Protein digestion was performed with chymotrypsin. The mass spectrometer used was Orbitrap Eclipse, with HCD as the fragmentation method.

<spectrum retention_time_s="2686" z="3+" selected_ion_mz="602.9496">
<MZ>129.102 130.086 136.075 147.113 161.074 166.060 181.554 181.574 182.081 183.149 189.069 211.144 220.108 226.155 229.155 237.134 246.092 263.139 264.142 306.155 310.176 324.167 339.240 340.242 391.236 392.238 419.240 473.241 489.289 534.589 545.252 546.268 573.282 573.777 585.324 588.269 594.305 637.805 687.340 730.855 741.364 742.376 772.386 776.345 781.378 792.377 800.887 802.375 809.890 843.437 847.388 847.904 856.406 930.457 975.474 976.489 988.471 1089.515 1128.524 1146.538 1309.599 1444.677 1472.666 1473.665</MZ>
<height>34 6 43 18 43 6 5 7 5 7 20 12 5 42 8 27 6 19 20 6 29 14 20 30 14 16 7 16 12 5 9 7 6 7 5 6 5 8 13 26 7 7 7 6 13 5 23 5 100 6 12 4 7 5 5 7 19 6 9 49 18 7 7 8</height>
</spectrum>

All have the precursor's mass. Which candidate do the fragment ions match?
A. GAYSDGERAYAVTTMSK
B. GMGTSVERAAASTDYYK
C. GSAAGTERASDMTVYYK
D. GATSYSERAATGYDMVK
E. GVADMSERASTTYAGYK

Final answer: B, GMGTSVERAAASTDYYK.

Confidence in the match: near certain, 99%
Fragment annotation: 147.113 = y1, 310.176 = y2, 473.241 = y3, 588.269 = y4, 776.345 = y6, 847.388 = y7, 573.282 = y10^2, 637.805 = y11^2, 687.340 = y12^2, 730.855 = y13^2, 781.378 = y14^2, 809.890 = y15^2, 189.069 = b2, 246.092 = b3, 129.102 = y1-18, 130.086 = y1-17, 1128.524 = y10-17, 772.386 = y14-18^2, 800.887 = y15-18^2, 161.074 = a2, 136.075 = immonium Y